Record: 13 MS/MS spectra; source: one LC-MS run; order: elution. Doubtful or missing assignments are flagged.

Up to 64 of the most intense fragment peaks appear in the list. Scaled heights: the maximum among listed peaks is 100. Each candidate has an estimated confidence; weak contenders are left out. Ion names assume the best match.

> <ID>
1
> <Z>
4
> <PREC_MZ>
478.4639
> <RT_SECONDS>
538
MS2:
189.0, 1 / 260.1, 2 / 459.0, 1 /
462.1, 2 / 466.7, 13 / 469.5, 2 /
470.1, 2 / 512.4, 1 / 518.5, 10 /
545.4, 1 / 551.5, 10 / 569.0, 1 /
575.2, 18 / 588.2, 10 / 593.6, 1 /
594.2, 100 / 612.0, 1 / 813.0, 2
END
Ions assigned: y13^3 518.5; y14^3 551.5; y10^2 or y15^3 575.2; b6-H2O or y16-H2O^3 588.2; y16^3 594.2
Candidates:
- MGAVSC[+57.0215]RQGQHTQQGEH [probable, 90%]

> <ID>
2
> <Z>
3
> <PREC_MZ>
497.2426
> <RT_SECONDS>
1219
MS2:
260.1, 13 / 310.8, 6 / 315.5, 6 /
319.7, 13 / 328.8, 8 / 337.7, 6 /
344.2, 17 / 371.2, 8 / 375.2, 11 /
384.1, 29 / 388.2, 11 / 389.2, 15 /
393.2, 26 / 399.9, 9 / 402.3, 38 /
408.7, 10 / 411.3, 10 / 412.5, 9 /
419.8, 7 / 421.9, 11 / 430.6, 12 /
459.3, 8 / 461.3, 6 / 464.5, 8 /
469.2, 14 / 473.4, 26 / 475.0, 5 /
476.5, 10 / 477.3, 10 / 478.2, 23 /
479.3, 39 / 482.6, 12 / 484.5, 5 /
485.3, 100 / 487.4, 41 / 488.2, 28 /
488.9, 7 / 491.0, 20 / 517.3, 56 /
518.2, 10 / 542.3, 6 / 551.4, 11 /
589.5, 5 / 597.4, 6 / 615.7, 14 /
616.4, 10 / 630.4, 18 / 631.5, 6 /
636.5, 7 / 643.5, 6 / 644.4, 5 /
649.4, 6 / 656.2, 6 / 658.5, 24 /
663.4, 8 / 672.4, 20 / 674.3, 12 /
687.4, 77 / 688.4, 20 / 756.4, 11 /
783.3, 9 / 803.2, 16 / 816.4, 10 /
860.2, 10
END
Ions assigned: y2 260.1; b7-H2O^2 328.8; b7^2 337.7; y6^2 344.2; y3 389.2; b8^2 402.3; y7^2 408.7; b9^2 430.6; y8^2 459.3; b10-H2O^2 478.2; b10^2 487.4; y4 517.3; y4 isotope 518.2; b11-H2O^2 542.3; b11^2 551.4; b12^2 615.7; y5 630.4; y5 isotope 631.5; b7-H2O 656.2; y12^2 658.5; b13^2 672.4; b7 674.3; y6 687.4; y6 isotope 688.4; b8 803.2; y7 816.4; b9 860.2
Candidates:
- SSSHSSTEGLQELK [secure, 99%]

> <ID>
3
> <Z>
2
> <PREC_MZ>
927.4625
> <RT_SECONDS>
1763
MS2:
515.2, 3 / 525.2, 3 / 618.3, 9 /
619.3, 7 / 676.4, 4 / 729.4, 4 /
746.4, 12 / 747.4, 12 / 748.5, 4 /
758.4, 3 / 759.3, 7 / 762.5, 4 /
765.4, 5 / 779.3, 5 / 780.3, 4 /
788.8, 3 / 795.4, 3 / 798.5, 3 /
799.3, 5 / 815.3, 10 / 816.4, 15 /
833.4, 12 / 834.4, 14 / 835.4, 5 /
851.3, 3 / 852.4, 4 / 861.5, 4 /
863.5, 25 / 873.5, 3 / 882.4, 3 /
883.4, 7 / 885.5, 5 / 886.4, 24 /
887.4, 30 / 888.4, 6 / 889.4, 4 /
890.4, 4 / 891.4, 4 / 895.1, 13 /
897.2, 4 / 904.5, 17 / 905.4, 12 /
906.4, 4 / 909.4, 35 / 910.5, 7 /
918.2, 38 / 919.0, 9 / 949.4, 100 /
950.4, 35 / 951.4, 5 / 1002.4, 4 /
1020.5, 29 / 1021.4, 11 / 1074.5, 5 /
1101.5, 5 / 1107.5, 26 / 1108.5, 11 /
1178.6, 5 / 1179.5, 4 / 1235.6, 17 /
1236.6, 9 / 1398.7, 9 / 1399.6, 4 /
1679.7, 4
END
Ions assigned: y6 618.3; b6 619.3; b7 676.4; b8-H2O 729.4; b8 747.4; b8 isotope 748.5; y7 765.4; b9-H2O 816.4; b9 or y8-H2O 834.4; y8 852.4; b10-H2O 887.4; parent-H2O^2 918.2; y9 949.4; y9 isotope 950.4; b11 1002.4; y10 1020.5; y10 isotope 1021.4; y11 1107.5; y11 isotope 1108.5; y12 1178.6; y12 isotope 1179.5; y13 1235.6; y14 1398.7; y14 isotope 1399.6; b18 1679.7
Candidates:
- ALQ[+0.9840]AAYGASAPSM[+15.9949]TSAALR [favoured, 80%]

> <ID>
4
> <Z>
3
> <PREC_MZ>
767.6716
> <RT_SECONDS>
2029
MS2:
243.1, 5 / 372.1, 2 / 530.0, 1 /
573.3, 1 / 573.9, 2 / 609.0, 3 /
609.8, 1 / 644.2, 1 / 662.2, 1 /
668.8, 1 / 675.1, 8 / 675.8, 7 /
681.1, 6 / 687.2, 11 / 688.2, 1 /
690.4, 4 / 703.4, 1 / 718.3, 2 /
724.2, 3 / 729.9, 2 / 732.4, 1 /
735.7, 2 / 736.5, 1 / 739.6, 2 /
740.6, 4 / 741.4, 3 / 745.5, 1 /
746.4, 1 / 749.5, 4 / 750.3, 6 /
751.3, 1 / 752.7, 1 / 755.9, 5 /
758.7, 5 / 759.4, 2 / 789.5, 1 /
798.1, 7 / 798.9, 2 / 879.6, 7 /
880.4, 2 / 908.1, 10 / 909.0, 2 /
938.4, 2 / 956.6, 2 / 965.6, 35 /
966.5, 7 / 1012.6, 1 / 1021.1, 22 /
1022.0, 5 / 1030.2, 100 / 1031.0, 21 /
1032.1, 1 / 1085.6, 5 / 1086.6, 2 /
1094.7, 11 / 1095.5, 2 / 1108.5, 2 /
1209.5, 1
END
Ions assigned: b2 243.1; y10^2 609.0; y17^3 or b12-H2O^2 687.2; y13^2 798.1; y14^2 879.6; y15^2 908.1; y16-H2O^2 956.6; y16^2 965.6; y17-H2O^2 1021.1; y17^2 1030.2; y18^2 1094.7
Candidates:
- IEEN[+0.9840]GYNTYASFNWQHNGR [favoured, 65%]
- IEENGYN[+0.9840]TYASFNWQHNGR [outside chance, 10%]
- IEENGYNTYASFNWQHN[+0.9840]GR [outside chance, 10%]
The site of the modification is ambiguous.

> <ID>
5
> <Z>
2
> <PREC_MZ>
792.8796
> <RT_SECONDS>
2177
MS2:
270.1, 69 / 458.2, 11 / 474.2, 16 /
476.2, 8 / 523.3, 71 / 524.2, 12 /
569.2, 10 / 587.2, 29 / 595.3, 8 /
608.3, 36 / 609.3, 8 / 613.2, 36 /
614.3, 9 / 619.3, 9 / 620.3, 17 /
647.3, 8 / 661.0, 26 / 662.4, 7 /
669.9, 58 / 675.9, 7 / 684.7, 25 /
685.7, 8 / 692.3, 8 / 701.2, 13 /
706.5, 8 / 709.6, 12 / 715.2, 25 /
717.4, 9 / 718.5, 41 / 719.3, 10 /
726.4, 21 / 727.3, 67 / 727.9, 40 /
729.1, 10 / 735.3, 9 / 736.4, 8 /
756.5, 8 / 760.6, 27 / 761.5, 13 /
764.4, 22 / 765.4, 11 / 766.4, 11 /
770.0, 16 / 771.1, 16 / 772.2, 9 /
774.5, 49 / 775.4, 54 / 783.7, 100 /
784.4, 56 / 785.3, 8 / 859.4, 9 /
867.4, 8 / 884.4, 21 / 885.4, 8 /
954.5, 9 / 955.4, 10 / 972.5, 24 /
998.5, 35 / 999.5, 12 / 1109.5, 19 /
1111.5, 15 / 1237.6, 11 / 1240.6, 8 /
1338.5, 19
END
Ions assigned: y4-H2O 458.2; b4 474.2; y4 476.2; b5-H2O 569.2; b5 587.2; y5-H2O 595.3; y5 613.2; y5 isotope 614.3; b11^2 619.3; b12^2 669.9; y12-H2O^2 675.9; y12^2 684.7; b6 701.2; y6 726.4; b13^2 727.3; y13^2 735.3; parent-H2O^2 783.7; b8 859.4; y8-NH3 867.4; y8 884.4; y8 isotope 885.4; b9-H2O 954.5; b9-NH3 955.4; b9 972.5; y9 998.5; y9 isotope 999.5; b10 1109.5; y10 1111.5; b11 1237.6; y11 1240.6; b12 1338.5
Candidates:
- DTQELNSALHQTDL [secure, 99%]

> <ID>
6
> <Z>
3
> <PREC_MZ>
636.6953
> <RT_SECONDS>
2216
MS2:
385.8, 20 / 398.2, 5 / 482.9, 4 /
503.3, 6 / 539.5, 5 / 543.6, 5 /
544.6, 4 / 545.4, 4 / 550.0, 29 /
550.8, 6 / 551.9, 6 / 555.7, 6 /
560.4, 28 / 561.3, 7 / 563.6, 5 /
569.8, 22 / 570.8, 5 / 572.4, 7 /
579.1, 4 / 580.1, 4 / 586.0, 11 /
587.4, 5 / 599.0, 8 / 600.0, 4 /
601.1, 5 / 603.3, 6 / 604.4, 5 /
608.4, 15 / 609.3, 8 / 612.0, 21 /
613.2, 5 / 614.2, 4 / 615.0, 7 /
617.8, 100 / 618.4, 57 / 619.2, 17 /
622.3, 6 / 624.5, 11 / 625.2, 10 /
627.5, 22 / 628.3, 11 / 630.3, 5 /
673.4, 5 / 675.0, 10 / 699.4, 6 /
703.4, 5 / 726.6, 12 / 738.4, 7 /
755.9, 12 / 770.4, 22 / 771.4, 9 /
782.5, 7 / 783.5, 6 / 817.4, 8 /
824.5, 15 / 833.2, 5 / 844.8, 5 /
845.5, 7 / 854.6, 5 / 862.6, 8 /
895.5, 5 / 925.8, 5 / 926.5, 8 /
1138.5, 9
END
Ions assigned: y8^2 385.8; y5 503.3; y16^3 550.0; y6 560.4; y6 isotope 561.3; b10^2 569.8; y12^2 586.0; y17^3 599.0; b11^2 618.4; y7 673.4; b12^2 675.0; y14^2 699.4; b13^2 703.4; b6 738.4; y15^2 755.9; y8 770.4; y8 isotope 771.4; b15^2 782.5; b7-H2O 817.4; y16^2 824.5; b10 1138.5
Candidates:
- IFHLKVPESSPIGSAIGR [secure, 99%]

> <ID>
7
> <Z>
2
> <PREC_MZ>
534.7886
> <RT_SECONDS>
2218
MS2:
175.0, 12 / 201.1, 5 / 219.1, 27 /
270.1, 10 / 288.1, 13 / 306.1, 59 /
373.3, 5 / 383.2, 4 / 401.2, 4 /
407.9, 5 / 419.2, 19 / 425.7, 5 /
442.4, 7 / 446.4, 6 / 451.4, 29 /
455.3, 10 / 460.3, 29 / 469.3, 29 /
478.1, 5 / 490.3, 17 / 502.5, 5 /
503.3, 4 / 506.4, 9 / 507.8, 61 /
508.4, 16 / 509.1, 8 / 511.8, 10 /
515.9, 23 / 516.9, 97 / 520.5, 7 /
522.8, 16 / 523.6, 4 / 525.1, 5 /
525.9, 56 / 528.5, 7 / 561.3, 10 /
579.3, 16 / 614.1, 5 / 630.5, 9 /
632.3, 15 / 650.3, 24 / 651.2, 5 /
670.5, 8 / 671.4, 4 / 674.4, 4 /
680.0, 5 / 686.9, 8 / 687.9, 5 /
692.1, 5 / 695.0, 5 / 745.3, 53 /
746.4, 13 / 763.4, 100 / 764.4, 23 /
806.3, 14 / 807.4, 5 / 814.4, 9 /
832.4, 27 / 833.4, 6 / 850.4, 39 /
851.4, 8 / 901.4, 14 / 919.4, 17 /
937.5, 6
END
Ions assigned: y2-H2O 201.1; y2 219.1; y3-H2O 288.1; y3 306.1; y4-H2O 401.2; y4 419.2; b9^2 469.3; y5 490.3; parent-H2O^2 525.9; y6 or b5-H2O 561.3; b5 579.3; b6-H2O 632.3; b6 650.3; b6 isotope 651.2; y7 674.4; b7-H2O 745.3; b7 763.4; b7 isotope 764.4; b8-H2O 832.4; b8 850.4; b8 isotope 851.4; b9-H2O 919.4; b9 937.5
Candidates:
- EQHLAALSSL [secure, 99%]

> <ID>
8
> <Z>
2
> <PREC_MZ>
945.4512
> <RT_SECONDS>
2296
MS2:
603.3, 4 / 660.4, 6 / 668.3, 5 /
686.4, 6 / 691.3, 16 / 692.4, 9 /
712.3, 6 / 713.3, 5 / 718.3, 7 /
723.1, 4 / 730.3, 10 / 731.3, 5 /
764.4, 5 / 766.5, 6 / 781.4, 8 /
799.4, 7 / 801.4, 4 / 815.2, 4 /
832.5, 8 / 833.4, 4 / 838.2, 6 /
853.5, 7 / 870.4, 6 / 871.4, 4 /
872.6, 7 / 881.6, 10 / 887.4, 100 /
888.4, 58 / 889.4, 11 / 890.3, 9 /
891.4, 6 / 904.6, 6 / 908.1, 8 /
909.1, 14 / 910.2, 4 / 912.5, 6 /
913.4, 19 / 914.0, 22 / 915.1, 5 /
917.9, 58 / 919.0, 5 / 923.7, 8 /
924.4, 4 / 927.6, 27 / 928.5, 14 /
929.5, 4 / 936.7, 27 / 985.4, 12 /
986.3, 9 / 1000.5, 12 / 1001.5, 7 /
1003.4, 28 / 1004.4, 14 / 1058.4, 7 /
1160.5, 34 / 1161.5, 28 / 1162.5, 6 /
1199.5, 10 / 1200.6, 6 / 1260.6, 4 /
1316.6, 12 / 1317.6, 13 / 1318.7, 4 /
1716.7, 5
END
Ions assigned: a7 603.3; y6 691.3; y6 isotope 692.4; b8-H2O 712.3; b8 730.3; b8 isotope 731.3; y14^2 766.5; y8-NH3 870.4; y16^2 881.6; y8 887.4; y8 isotope 888.4; b9 890.3; b9 isotope 891.4; parent-H2O^2 936.7; b10-H2O 985.4; y9 1000.5; y9 isotope 1001.5; b10 1003.4; b10 isotope 1004.4; y10 1160.5; y10 isotope 1161.5; b12 1199.5; b12 isotope 1200.6; y12 1316.6; y12 isotope 1317.6
Candidates:
- AGDDSQGVC[+57.0215]IPVGSC[+57.0215]LVR [secure, 99%]

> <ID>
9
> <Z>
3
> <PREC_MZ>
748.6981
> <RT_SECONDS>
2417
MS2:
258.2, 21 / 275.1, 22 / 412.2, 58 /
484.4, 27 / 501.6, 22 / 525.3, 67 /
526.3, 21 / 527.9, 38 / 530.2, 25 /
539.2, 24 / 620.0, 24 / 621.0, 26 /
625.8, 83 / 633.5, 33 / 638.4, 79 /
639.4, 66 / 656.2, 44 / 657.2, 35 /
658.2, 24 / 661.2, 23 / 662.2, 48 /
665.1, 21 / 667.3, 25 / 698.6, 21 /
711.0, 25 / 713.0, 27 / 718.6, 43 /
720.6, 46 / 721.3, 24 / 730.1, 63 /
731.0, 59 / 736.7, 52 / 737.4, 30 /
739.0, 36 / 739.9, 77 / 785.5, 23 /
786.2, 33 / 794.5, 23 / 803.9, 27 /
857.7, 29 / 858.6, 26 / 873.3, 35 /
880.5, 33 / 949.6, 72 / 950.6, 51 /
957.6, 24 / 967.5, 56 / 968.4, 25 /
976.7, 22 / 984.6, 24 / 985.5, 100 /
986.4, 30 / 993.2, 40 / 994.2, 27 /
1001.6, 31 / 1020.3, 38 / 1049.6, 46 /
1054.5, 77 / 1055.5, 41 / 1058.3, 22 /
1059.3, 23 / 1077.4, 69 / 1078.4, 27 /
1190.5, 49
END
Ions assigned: b2 or y2-NH3 258.2; y2 275.1; y3 412.2; y8^2 484.4; y4 525.3; y4 isotope 526.3; y9^2 527.9; b9-H2O^2 530.2; b9^2 539.2; y16^3 620.0; y5 638.4; y13^2 730.1; y14^2 785.5; b6 786.2; b14^2 803.9; b7 873.3; y7 880.5; y8 967.5; y8 isotope 968.4; b17^2 985.5; b8 1020.3; b18^2 1049.6; y9 1054.5; y9 isotope 1055.5; b9 1077.4; b9 isotope 1078.4; b10 1190.5
Candidates:
- C[+57.0215]PEC[+57.0215]KQ[-17.0265]SFGLSSELLLHQK [favoured, 70%]

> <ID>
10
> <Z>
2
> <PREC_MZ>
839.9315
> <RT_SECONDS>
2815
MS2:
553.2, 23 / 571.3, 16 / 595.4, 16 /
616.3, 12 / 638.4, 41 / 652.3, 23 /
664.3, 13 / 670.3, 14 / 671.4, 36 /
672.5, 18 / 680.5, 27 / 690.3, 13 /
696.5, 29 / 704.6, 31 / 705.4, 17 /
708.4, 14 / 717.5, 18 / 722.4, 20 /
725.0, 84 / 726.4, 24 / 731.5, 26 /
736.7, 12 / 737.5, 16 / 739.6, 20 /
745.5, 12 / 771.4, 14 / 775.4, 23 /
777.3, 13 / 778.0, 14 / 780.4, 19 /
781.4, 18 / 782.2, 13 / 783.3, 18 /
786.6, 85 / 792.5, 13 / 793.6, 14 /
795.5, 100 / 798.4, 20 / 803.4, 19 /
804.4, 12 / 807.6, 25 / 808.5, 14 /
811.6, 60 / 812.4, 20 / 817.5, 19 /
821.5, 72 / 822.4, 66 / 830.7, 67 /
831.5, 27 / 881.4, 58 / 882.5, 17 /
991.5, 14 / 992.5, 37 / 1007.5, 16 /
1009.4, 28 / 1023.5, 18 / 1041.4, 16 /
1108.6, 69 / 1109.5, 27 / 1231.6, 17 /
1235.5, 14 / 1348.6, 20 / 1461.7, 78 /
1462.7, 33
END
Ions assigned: b6-H2O 553.2; b6 571.3; y6 638.4; b7-H2O 652.3; b7 670.3; y13^2 696.5; y14^2 725.0; b8-H2O or y15-H2O^2 780.4; b15^2 795.5; b8 798.4; parent-H2O^2 830.7; y8 881.4; y8 isotope 882.5; y9-NH3 992.5; y9 1009.4; b10-H2O 1023.5; b10 1041.4; y10 1108.6; y10 isotope 1109.5; b12 1235.5; b13 1348.6; b14 1461.7; b14 isotope 1462.7
Candidates:
- TEGPSVVQGWGHLLQA [secure, 99%]

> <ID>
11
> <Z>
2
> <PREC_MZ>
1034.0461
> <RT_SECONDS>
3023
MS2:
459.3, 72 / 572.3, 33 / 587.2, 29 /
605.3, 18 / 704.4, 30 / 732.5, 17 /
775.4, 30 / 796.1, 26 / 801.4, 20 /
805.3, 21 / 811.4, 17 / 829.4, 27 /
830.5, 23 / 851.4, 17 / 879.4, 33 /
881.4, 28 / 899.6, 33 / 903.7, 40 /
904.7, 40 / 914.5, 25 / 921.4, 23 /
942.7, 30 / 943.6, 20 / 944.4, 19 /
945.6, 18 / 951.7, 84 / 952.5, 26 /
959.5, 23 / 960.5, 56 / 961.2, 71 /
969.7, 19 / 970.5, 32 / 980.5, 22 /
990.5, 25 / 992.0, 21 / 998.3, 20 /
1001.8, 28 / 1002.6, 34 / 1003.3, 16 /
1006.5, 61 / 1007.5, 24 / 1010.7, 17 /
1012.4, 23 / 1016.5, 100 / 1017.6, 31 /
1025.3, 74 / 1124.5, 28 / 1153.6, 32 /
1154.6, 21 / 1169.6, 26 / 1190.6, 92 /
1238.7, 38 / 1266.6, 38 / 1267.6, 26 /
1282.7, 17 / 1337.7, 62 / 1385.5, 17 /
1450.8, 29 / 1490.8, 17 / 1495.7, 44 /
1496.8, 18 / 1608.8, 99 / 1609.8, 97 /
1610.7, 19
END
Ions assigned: y4 459.3; y5 572.3; y7 801.4; b7-H2O 811.4; b7 829.4; y8 914.5; b17^2 960.5; a9 1012.4; parent-H2O^2 1025.3; b10 1153.6; b10 isotope 1154.6; y11 1238.7; b11 1266.6; b11 isotope 1267.6; y13-H2O 1450.8; b13 1495.7; b13 isotope 1496.8; b14 1608.8; b14 isotope 1609.8
Candidates:
- VQHSFETPNILTQLPTIE [probable, 90%]

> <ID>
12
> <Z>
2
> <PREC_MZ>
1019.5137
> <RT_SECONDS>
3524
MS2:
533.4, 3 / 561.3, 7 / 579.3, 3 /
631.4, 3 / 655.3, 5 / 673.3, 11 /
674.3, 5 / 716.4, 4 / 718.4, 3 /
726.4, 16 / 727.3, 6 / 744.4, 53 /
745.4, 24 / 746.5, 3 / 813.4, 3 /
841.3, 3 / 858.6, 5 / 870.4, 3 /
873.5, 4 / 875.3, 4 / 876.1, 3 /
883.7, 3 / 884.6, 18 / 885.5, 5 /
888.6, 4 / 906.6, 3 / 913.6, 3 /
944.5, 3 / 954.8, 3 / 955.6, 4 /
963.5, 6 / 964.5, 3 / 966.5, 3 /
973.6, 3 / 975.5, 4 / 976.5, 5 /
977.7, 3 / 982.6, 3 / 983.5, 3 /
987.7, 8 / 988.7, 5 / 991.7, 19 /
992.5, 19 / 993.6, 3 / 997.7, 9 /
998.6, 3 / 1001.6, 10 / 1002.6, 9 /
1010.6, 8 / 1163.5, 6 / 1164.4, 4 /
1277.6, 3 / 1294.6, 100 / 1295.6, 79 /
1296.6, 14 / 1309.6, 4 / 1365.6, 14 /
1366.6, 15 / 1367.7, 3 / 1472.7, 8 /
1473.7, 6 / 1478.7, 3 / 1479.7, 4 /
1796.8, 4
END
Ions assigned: b6-H2O 655.3; b6 673.3; b6 isotope 674.3; a7 716.4; b7-H2O 726.4; b7 744.4; b7 isotope 745.4; a8 813.4; b8 841.3; y7 885.5; parent-H2O^2 1010.6; y11-NH3 1277.6; y11 1294.6; y11 isotope 1295.6; y12 1365.6; y12 isotope 1366.6; y13 1478.7; y13 isotope 1479.7
Candidates:
- SDFPLLAPPTNYGLYEQL [probable, 90%]

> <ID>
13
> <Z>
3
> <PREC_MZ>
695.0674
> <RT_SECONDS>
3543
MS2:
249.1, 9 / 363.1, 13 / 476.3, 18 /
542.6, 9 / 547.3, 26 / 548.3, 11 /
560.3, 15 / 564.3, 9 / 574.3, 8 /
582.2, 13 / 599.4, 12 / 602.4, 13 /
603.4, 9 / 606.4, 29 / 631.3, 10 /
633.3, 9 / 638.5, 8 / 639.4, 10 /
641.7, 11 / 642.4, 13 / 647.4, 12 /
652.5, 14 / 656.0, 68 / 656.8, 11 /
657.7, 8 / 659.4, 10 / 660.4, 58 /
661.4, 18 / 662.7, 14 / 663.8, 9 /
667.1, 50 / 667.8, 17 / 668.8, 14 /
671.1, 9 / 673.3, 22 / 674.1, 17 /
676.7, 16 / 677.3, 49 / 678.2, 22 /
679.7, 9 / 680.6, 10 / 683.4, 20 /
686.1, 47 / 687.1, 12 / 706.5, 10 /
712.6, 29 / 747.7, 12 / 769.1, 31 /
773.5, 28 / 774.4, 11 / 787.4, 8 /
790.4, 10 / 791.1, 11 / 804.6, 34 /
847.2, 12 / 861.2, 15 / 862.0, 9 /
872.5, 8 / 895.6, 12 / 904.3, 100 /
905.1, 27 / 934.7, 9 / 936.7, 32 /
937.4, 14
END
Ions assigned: y3 363.1; y4 476.3; y5 547.3; y5 isotope 548.3; b10^2 606.4; y6-H2O 642.4; b11^2 656.0; y6 660.4; b12^2 712.6; b13^2 769.1; y7 773.5; y7 isotope 774.4; b14^2 804.6; b15^2 861.2; y8 or y15^2 872.5; b16^2 904.3
Candidates:
- INLSLHYLEQVIIALSEK [secure, 99%]

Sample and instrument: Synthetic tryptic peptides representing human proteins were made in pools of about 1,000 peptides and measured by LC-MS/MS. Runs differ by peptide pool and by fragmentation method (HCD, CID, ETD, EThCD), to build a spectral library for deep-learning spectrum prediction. Sample conditions: run type: standard; material: synthetic tryptic peptide pool. Fragmentation: CID; instrument: Orbitrap Fusion ETD. Fragment m/z values are accurate only to about 0.5. Material: synthetic peptides.